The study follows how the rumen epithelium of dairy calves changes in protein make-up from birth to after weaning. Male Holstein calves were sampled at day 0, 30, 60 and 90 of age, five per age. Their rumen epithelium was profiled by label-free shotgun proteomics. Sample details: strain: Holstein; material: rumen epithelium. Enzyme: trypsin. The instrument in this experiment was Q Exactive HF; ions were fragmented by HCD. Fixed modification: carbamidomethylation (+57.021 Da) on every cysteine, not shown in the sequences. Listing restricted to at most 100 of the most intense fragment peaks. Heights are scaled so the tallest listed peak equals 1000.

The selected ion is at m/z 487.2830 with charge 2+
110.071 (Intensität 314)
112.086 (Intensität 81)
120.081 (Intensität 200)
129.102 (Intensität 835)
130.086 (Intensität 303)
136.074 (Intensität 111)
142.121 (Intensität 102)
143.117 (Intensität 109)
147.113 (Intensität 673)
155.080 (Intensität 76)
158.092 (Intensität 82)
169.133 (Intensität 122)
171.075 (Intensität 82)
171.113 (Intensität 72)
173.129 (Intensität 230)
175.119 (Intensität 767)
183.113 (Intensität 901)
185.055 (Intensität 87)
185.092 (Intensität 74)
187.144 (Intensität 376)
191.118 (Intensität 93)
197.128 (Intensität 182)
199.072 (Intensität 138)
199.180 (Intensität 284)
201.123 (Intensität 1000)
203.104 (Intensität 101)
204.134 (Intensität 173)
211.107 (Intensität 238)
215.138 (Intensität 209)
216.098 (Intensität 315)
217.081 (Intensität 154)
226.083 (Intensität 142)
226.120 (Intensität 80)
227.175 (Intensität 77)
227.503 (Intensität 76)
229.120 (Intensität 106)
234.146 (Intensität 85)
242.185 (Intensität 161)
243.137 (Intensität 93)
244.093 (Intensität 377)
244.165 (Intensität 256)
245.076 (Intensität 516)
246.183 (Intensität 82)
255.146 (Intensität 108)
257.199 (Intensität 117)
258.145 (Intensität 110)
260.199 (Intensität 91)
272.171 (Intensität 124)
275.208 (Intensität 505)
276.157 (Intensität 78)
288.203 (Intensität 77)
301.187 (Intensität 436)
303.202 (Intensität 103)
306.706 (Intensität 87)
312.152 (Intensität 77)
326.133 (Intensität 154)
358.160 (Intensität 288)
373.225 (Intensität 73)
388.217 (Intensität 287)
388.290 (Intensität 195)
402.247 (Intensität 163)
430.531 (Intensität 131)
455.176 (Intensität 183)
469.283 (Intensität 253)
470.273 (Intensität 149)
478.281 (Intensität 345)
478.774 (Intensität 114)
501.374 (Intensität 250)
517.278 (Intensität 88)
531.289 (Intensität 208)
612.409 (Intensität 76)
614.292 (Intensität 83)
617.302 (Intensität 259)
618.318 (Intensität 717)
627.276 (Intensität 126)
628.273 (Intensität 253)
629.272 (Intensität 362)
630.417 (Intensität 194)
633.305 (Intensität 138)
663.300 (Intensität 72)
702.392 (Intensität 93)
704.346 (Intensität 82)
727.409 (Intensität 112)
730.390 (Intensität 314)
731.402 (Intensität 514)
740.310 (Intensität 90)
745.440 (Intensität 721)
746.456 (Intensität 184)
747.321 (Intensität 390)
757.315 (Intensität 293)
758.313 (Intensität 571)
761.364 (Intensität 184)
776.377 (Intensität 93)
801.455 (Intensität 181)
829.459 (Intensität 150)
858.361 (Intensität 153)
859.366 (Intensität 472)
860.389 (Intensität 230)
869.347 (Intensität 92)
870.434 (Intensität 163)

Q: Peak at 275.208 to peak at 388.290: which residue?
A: Gap: 113.082 | Match: leucine or isoleucine (L/I) | Residue mass: 113.084

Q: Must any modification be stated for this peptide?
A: No modifications to list.

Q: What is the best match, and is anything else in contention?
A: {"EVDELIKK": "99%"}

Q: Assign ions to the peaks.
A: y_1-H2O at 129.102, y_1-NH3 at 130.086, y_1 at 147.113, a_2 at 201.123, b_2-H2O at 211.107, b_2 at 229.120, y_2 at 275.208, y_5-H2O++ at 306.706, b_3-H2O at 326.133, int. DEL at 358.160, y_6++ at 373.225, y_3 at 388.290, b_4-H2O at 455.176, precursor-H2O++ at 478.281, precursor-NH3++ at 478.774, y_4 at 501.374, y_5-H2O at 612.409, y_5 at 630.417, y_6 at 745.440

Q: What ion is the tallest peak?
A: The ion a_2 gives the peak at m/z 201.123; it corresponds to the first 2 residues (EV), charge 1+, minus CO.

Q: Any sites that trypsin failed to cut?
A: Missed after K7; count 1.

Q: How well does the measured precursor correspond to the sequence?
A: A theoretical m/z of 487.2819 puts the error at +2.3 ppm.

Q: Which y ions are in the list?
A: y1, y2, y3, y4, y5 and y6.